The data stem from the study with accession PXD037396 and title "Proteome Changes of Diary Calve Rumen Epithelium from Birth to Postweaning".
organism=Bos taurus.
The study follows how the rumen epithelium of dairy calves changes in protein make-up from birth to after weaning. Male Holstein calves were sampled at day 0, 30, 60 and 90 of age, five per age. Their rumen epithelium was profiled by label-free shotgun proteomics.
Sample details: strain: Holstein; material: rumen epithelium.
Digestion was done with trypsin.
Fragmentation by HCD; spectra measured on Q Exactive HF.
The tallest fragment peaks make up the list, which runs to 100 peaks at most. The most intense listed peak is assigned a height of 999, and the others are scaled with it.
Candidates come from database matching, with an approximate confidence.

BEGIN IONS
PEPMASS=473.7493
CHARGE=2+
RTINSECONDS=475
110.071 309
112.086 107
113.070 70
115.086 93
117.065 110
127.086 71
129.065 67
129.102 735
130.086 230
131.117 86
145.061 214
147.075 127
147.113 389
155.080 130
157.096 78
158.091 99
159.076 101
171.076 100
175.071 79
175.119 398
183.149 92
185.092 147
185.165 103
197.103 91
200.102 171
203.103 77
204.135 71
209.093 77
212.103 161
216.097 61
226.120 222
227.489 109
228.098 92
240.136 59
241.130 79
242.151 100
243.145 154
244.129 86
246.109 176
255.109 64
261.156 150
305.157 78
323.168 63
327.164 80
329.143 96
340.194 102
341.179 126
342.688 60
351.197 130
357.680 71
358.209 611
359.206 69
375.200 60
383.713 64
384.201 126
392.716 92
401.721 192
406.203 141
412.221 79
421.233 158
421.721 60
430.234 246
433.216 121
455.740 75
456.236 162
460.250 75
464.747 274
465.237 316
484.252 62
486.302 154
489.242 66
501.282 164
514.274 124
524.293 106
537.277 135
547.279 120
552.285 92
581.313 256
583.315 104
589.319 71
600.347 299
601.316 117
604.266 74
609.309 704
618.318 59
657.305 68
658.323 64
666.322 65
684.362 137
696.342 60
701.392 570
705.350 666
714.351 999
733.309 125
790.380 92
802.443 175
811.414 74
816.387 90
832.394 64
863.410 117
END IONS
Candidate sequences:
1. SGTTNKPNK | near certain
Modified residues: none
Calculated mass: 945.4880 Da
Mass error: -4.1 ppm
Bonds covered: 8 of 8
Observed mass: 945.484 Da
Annotation: 117.065 [a2], 129.102 [y1-H2O], 130.086 [y1-NH3], 145.061 [b2], 147.113 [y1], 228.098 [b3-H2O], 243.145 [y2-H2O], 244.129 [y2-NH3], 246.109 [b3], 261.156 [y2], 329.143 [b4-H2O], 341.179 [y3-NH3], 342.688 [y6-NH3 2+], 351.197 [y6 2+], 358.209 [y3], 392.716 [y7-H2O 2+], 401.721 [y7 2+], 421.233 [y8-H2O 2+], 421.721 [y8-NH3 2+], 430.234 [y8 2+], 464.747 [prec-H2O 2+], 465.237 [prec-NH3 2+], 486.302 [y4], 583.315 [y5-NH3], 600.347 [y5], 684.362 [y6-NH3], 701.392 [y6], 802.443 [y7]